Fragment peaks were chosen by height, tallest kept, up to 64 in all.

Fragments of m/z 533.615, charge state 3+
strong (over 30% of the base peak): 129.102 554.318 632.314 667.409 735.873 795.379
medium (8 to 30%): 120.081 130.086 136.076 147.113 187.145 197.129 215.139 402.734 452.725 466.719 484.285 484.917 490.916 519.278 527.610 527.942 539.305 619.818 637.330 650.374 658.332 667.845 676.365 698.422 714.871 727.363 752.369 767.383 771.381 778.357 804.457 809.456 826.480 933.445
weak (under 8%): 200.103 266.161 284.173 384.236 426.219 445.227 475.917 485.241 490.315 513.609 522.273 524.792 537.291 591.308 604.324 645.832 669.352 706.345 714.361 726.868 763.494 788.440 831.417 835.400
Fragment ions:
| m/z | ion |
|---|---|
| 120.081 | Imm-F |
| 129.102 | y1-H2O |
| 130.086 | y1-NH3 |
| 136.076 | Imm-Y |
| 147.113 | y1 |
| 266.161 | y2-H2O |
| 284.173 | y2 |
| 384.236 | internal-LNR |
| 402.734 | y6++ |
| 466.719 | b7++ |
| 527.610 | parent-H2O+++ |
| 527.942 | parent-NH3+++ |
| 537.291 | y4-NH3 |
| 554.318 | y4 |
| 591.308 | y9++ |
| 604.324 | a5 |
| 632.314 | b5 |
| 650.374 | y5-NH3 |
| 658.332 | b10++ |
| 667.409 | y5 |
| 669.352 | y10++ |
| 726.868 | b11++ |
| 767.383 | a6 |
| 778.357 | b6-NH3 |
| 795.379 | b6 |
| 804.457 | y6 |
Plausible peptides:
#1 [Carbamyl]-AFRDVYHLNRHK (confidence 0.99)
Modified residues: carbamylation on the N-terminus
Formula: C71H107N25O18
Explained intensity: 58%
Observed mass: 1597.823 Da
Order taken from the database: A1-F2, D4-V5, N9-R10

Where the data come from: Sample organism: Homo sapiens. Experimental condition: strain: U2OS; treatment: untreated; time: 0 h; extract: His10-SUMO-2 conjugate purification (denaturing). The proteins were cleaved with trypsin. Peptides were fragmented with HCD.